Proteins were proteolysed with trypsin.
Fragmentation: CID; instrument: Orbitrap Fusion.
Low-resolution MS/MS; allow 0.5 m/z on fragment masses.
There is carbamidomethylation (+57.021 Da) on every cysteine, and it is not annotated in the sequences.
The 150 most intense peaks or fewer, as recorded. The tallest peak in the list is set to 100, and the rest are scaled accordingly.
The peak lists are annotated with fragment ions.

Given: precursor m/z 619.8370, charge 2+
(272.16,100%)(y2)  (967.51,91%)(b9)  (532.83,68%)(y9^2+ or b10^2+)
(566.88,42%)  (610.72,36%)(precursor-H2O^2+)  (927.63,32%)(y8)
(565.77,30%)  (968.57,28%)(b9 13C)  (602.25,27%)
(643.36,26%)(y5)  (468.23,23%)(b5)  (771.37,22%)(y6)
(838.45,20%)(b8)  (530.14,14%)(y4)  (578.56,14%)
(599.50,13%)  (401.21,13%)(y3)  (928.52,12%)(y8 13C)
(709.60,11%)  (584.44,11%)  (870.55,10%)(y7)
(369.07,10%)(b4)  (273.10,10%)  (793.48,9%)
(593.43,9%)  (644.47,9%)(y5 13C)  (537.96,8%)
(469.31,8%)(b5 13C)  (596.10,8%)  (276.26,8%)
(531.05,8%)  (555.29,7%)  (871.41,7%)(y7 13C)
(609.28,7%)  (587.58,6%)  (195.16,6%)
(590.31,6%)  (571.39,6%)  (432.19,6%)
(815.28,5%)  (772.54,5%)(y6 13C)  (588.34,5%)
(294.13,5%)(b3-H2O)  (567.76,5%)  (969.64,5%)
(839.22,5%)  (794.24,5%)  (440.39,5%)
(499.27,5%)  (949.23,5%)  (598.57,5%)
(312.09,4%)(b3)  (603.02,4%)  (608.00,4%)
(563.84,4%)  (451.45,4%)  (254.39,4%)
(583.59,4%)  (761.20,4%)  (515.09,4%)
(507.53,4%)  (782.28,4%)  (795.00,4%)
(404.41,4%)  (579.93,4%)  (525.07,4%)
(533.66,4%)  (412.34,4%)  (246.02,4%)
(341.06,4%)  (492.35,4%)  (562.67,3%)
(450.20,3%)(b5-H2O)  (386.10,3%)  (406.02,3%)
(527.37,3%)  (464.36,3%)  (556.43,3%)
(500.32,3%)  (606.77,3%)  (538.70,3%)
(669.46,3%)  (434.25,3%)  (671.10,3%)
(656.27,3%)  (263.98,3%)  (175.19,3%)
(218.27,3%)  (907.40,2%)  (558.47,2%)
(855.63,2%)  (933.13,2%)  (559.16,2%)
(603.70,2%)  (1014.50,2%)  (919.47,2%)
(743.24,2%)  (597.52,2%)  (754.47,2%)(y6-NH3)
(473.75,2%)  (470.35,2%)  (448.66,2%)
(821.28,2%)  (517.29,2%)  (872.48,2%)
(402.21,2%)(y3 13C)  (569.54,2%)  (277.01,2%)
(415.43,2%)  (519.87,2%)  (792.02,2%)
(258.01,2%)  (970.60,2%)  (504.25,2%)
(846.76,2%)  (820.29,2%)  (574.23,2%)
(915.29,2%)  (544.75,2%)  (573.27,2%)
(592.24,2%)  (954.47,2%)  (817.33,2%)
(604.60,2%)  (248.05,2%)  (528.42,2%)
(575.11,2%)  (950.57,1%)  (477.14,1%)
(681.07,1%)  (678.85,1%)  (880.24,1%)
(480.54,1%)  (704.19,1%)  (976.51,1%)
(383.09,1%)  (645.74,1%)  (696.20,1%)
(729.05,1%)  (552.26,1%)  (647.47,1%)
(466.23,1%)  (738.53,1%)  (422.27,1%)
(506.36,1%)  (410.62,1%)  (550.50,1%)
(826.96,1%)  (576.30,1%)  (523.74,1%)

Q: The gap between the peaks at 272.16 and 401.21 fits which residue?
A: A gap of 129.05 fits glutamate (E), residue mass 129.04.

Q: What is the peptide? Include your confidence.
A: SSHGVKLEEPR (99%)

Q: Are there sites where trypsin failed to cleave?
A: Number missed: 1, directly after K6.

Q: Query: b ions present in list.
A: b3, b4, b5, b8 and b9.

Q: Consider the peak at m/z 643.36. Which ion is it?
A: That's y5 at m/z 643.36, in other words the last 5 residues (LEEPR), charge 1+.